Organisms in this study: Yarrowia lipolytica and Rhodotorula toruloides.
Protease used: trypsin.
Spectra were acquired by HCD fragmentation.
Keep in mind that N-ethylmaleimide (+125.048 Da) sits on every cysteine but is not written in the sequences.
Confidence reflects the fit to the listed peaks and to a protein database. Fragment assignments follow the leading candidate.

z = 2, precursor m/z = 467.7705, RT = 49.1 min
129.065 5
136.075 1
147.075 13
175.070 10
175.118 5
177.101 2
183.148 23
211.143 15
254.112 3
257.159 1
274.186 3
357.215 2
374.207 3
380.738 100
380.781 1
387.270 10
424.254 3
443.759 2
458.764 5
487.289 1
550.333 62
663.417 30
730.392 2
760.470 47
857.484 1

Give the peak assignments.
175.118 y1, 274.186 y2, 387.270 y3, 550.333 y4, 663.417 y5, 760.470 y6, 380.738 y6++, 424.254 y7++, 175.070 b2, 257.159 y2-NH3, 254.112 b3-H2O, 147.075 a2, 458.764 p-H2O++, 183.148 internal PL-CO, 211.143 internal PL, 374.207 internal PLY, 487.289 internal PLYI, 136.075 imm(Y)

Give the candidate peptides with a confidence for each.
SSPLYIVR, near certain, 99%

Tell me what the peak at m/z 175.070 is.
m/z 175.070 represents b2, namely the first 2 residues (SS), charge 1+.

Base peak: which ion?
m/z 380.738 is identified as y6++, representing the last 6 residues (PLYIVR), charge 2+.

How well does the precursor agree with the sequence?
The calculated m/z comes out at 467.7715, for an error of -2.1 ppm.

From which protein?
Rho GTPase (Rt10032_c01g0248, A0A511K7A8, Rhodotorula toruloides), residues 496 to 503 (shared; other genes: 3).